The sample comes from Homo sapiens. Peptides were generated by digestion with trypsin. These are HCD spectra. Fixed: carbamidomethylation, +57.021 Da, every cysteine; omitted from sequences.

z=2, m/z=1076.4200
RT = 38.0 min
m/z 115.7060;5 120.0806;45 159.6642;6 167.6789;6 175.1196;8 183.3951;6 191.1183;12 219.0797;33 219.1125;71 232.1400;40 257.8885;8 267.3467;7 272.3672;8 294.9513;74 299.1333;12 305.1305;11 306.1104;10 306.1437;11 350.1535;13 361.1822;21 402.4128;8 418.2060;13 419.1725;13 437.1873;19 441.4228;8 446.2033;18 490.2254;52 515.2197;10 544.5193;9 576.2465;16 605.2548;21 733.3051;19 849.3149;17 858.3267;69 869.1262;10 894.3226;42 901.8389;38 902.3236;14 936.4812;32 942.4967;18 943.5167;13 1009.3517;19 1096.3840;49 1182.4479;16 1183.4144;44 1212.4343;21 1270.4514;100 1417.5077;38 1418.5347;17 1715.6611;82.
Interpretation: FAMSPSNFSSSDCQ[Deamidated]DEEGR
Confidence: very strong
Modified residues: deamidation on Q14 | Precursor error: +4.5 ppm | Matched intensity: 71% | Backbone bonds with an ion: 15 of 18 | Taxon: Homo sapiens
Ion assignments: 1270.4514 -> y11+ | 1715.6611 -> y15+ | 219.1125 -> b2+ | 858.3267 -> y15++ | 490.2254 -> y4+ | 1096.3840 -> y9+ | 120.0806 -> F immonium | 1183.4144 -> y10+ | 894.3226 -> y7+ | 232.1400 -> y2+ | 1417.5077 -> y12+ | 901.8389 -> y16++ | 219.0797 -> internal-MS | 361.1822 -> y3+ | 605.2548 -> y5+ | 437.1873 -> b4+ | 1009.3517 -> y8+ | 446.2033 -> internal-PSNF | 1418.5347 -> b13+ | 849.3149 -> y15-H2O++ | 419.1725 -> b4-H2O+ | 350.1535 -> b3+ | 191.1183 -> a2+ | 299.1333 -> internal-PSN | 175.1196 -> y1+